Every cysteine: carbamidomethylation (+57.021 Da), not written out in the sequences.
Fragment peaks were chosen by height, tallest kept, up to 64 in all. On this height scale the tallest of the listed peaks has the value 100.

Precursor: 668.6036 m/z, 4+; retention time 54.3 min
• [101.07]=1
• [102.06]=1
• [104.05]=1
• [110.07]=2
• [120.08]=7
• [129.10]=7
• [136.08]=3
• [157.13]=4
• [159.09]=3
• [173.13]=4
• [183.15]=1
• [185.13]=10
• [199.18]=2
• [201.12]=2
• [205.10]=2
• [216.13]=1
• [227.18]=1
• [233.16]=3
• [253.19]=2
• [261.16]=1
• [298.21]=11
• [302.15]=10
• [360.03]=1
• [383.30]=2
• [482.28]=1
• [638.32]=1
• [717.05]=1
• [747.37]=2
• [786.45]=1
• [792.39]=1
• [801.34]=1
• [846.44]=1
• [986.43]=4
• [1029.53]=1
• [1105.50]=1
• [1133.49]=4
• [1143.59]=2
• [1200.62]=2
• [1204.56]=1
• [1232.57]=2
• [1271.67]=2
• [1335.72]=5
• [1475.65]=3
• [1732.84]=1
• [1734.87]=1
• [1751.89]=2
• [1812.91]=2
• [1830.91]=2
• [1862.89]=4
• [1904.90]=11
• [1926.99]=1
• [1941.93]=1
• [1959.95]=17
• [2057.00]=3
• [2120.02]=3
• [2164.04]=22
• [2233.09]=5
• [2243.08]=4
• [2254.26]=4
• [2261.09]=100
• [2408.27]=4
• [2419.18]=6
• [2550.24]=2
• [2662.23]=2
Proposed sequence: LALLPPDAEGPHGQFVQDKKVEPW [0.90]
Formula: C124H187N31O35
Monoisotopic mass: 2670.3806 Da
Share of listed intensity explained: 58%
Bonds covered: 9 of 23
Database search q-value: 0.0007
Ion assignments:
• [101.07]=1 "immonium Q"
• [102.06]=1 "immonium E"
• [104.05]=1 "?"
• [110.07]=2 "immonium H"
• [120.08]=7 "immonium F"
• [129.10]=7 "?"
• [136.08]=3 "?"
• [157.13]=4 "a2"
• [159.09]=3 "immonium W"
• [173.13]=4 "?"
• [183.15]=1 "?"
• [185.13]=10 "b2"
• [199.18]=2 "internal-LL-CO"
• [201.12]=2 "?"
• [205.10]=2 "y1"
• [216.13]=1 "?"
• [227.18]=1 "internal-LL"
• [233.16]=3 "?"
• [253.19]=2 "?"
• [261.16]=1 "?"
• [298.21]=11 "b3"
• [302.15]=10 "y2"
• [360.03]=1 "?"
• [383.30]=2 "?"
• [482.28]=1 "?"
• [638.32]=1 "?"
• [717.05]=1 "?"
• [747.37]=2 "?"
• [786.45]=1 "y6"
• [792.39]=1 "?"
• [801.34]=1 "?"
• [846.44]=1 "?"
• [986.43]=4 "?"
• [1029.53]=1 "y8"
• [1105.50]=1 "?"
• [1133.49]=4 "?"
• [1143.59]=2 "?"
• [1200.62]=2 "?"
• [1204.56]=1 "?"
• [1232.57]=2 "?"
• [1271.67]=2 "?"
• [1335.72]=5 "?"
• [1475.65]=3 "?"
• [1732.84]=1 "?"
• [1734.87]=1 "y15-NH3"
• [1751.89]=2 "y15"
• [1812.91]=2 "?"
• [1830.91]=2 "?"
• [1862.89]=4 "?"
• [1904.90]=11 "?"
• [1926.99]=1 "?"
• [1941.93]=1 "?"
• [1959.95]=17 "?"
• [2057.00]=3 "?"
• [2120.02]=3 "?"
• [2164.04]=22 "y19"
• [2233.09]=5 "?"
• [2243.08]=4 "y20-H2O"
• [2254.26]=4 "?"
• [2261.09]=100 "y20"
• [2408.27]=4 "?"
• [2419.18]=6 "?"
• [2550.24]=2 "?"
• [2662.23]=2 "?"

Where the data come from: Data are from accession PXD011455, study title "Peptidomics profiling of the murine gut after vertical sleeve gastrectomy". The sample originates from Mus musculus. Experimental condition: extract: 80% acetonitrile supernatant, HLB solid phase extraction, reduced and alkylated peptides. Proteolytic digestion was not part of the sample preparation. The instrument in this experiment was Q Exactive.